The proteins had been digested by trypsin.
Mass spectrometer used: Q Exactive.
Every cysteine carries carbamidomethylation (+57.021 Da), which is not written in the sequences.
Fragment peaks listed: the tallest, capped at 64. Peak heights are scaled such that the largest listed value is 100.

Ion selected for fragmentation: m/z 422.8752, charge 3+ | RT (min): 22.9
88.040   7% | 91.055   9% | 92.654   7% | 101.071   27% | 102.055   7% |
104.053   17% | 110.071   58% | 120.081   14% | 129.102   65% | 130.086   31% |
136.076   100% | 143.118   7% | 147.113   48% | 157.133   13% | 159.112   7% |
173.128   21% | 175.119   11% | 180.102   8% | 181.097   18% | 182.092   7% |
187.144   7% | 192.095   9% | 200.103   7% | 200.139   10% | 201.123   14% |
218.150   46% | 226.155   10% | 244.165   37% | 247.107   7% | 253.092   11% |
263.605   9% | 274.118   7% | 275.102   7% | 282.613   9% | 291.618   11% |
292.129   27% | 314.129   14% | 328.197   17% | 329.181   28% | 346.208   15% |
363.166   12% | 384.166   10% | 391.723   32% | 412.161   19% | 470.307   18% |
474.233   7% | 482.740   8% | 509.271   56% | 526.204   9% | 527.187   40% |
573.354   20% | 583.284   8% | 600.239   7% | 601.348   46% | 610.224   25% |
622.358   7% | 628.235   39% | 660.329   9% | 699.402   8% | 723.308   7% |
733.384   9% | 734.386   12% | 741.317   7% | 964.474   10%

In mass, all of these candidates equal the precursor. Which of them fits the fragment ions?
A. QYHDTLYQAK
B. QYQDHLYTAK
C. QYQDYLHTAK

Answer: A

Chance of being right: 0.99
Identified fragments:
88.04: imm(D)
101.07: a1
110.07: imm(H)
129.10: y1-H2O
130.09: y1-NH3
136.08: imm(Y)
147.11: y1
200.10: QA internal
200.14: y2-H2O
201.12: y2-NH3
218.15: y2
253.09: HD internal
263.61: b4-H2O++
274.12: b2-H2O
275.10: b2-NH3
292.13: b2
314.13: b5-H2O++
328.20: y3-H2O
329.18: y3-NH3
346.21: y3
363.17: YQA internal
412.16: b3-NH3
509.27: y4
526.20: b4-H2O
527.19: b4-NH3
622.36: y5
628.24: b5-NH3
741.32: b6-NH3